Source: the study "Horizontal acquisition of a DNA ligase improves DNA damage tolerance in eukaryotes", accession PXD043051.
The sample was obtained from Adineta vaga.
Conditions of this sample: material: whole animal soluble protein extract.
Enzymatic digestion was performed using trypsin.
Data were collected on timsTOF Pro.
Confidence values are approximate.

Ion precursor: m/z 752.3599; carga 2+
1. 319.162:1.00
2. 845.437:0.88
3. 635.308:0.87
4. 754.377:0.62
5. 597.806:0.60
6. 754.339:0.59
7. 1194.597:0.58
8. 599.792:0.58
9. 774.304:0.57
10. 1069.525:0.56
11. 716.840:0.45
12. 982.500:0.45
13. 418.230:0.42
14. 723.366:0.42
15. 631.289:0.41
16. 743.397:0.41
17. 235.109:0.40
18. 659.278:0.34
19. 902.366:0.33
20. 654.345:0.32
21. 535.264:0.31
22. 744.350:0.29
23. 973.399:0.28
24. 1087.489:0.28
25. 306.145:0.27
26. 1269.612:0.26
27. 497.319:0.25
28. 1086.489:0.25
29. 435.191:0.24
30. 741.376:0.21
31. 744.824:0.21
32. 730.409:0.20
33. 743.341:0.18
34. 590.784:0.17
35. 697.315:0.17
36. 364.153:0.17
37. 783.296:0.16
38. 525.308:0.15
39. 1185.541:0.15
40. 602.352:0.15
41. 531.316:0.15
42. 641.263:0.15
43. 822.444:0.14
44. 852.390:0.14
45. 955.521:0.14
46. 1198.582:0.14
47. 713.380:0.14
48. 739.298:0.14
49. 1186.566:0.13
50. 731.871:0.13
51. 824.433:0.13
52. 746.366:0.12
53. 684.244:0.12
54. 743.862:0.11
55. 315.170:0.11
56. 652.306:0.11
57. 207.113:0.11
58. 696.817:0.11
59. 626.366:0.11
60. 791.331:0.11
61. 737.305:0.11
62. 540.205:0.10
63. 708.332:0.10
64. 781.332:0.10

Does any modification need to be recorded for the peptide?
Modifications to report: none.

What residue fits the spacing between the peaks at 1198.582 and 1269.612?
It works out to 71.030, which fits alanine (A) (residue mass 71.037).

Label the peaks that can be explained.
319.162	y3
418.230	y4
531.316	y5
602.352	y6
730.409	y7
845.437	y8
982.500	y9
1069.525	y10
535.264	y10++
1198.582	y11
599.792	y11++
1269.612	y12
635.308	y12++
716.840	y13++
235.109	b2
306.145	b3
435.191	b4
659.278	b6
774.304	b7
902.366	b8
973.399	b9
1086.489	b10
1185.541	b11
713.380	y7-NH3
590.784	y11-H2O++
708.332	y13-NH3++
641.263	b6-H2O
207.113	a2
631.289	a6
364.153	int(YAE)
1087.489	b10 isotope

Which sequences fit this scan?
AYAESHDQALVGDK
Confidence: 0.99
Other possibilities: none

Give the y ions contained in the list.
y3, y4, y5, y6, y7, y8, y9, y10, y11, y12 and y13.